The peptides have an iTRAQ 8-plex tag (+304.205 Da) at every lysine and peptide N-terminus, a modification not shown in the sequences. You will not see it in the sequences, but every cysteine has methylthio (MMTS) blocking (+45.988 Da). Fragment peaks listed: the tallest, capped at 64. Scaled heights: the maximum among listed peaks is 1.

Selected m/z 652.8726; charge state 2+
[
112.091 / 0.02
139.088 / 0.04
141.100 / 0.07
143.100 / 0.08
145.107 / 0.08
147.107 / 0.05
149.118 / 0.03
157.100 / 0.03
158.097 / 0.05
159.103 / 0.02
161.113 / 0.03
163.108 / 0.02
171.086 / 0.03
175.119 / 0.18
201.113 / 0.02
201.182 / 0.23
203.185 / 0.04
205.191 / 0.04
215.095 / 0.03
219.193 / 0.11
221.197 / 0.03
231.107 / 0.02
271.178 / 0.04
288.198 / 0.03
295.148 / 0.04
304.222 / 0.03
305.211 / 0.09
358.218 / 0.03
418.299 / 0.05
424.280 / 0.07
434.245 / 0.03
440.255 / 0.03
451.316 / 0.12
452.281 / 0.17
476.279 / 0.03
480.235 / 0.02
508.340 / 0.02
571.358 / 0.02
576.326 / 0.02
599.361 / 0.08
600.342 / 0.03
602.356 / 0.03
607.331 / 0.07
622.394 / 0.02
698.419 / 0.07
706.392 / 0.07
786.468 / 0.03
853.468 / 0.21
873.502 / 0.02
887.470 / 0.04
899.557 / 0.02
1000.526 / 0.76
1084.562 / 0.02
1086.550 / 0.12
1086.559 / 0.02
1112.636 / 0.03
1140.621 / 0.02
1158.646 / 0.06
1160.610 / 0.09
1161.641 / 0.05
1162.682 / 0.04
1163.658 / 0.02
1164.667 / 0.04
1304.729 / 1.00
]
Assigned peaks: 175.119 -> y1+ +R; 288.198 -> y2+ +L; 476.279 -> y4+ +TS; 607.331 -> y5+ +M; 706.392 -> y6+ +V; 853.468 -> y7+ +F; 452.281 -> b1+ +F; 599.361 -> b2+ +F; 698.419 -> b3+ +V; 271.178 -> y2-NH3+; 424.280 -> a1+; 571.358 -> a2+; 1304.729 -> precursor+; 305.211 -> tag ion
Leading candidate: FFVMTSLR (99%)
PTMs: only the fixed ones
Molecular formula: C54[13C]7H97N14[15N]O14S
Calculated monoisotopic mass: 1303.7265 Da
Precursor error: +3.2 ppm

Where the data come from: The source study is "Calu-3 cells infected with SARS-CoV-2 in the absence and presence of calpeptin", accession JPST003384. The material is from Homo sapiens. The study examines how the proteome of the human lung adenocarcinoma cell line Calu-3 changes on SARS-CoV-2 infection. Infection was done with and without calpeptin, a cysteine protease inhibitor that acts on the viral protease Mpro and on host cathepsin L and calpain. Each sample was fractionated, apparently by cation exchange, and the fractions were analysed by LC-MS/MS. The proteins had been digested by trypsin. The instrument in this experiment was TripleTOF 5600.